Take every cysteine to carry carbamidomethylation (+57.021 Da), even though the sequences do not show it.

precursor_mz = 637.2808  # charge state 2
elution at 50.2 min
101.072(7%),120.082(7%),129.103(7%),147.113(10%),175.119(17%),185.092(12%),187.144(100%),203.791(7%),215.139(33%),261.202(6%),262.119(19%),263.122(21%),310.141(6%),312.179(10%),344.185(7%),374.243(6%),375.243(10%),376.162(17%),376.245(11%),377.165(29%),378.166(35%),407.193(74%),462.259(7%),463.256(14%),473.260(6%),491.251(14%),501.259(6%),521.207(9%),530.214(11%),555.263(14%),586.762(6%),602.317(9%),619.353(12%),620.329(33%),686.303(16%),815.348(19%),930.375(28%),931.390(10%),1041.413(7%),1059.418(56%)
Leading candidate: TLEDQ(+0.98)MNEHR
P(correct): 0.99
Modifications: deamidation on Q5
Theoretical neutral mass: 1272.5405 Da
Precursor mass error: +5.2 ppm
Share of listed intensity explained: 45%
Source protein: Myosin-7 (MYH7, P12883)
Protein's organism: Homo sapiens
Order taken from the database: T1-L2, N7-E8
Labelled peaks: a2 = 187.14, y8 = 1059.42, b2 = 215.14, y7 = 930.38, y6 = 815.35, y1 = 175.12, y5 = 686.30, y4 = 555.26, y8++ = 530.21, y2 = 312.18, y8-H2O++ = 521.21, y8-H2O = 1041.41, b3 = 344.19

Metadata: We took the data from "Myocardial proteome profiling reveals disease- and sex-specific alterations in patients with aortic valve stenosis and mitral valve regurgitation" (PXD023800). organism=Homo sapiens. Experimental condition: run type: pooled QC; method: Q Exactive HF-X, label-free data-dependent acquisition, unfractionated. Digestion protease: trypsin. MS/MS fragmentation: HCD.